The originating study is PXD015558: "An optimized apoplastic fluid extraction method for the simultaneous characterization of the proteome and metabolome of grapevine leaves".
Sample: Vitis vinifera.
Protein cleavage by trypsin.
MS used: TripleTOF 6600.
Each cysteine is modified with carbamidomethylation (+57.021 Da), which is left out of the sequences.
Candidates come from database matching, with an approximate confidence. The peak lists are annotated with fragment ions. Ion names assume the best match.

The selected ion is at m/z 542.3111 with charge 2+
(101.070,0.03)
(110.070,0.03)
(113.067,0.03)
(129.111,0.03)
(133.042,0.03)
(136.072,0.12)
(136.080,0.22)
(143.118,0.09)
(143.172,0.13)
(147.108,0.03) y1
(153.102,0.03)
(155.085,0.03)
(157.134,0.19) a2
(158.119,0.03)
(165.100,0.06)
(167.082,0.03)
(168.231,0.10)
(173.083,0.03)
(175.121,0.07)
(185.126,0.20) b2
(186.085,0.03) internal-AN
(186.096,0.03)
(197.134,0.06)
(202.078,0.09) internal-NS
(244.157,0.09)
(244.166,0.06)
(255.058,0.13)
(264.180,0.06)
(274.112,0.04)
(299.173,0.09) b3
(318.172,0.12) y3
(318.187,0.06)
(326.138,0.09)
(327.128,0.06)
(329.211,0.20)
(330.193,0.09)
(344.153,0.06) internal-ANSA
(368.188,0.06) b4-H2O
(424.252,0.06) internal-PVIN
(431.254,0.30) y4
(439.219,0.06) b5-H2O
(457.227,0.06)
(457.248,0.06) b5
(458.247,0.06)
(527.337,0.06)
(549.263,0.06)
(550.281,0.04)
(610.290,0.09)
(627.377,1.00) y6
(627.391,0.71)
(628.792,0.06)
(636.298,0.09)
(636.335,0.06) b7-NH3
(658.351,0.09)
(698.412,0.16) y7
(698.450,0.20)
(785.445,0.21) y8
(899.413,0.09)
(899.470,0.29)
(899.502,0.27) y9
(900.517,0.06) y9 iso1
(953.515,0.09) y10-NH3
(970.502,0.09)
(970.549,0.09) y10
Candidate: LANSAPVINGK, almost certain
Mods: none
Molecular formula: C47H82N14O15
Precursor mass error: -0.7 ppm
Explained intensity: 44%
Neutral mass: 1082.608 Da
Residues whose order the peaks leave open: P6-V7, N9-G10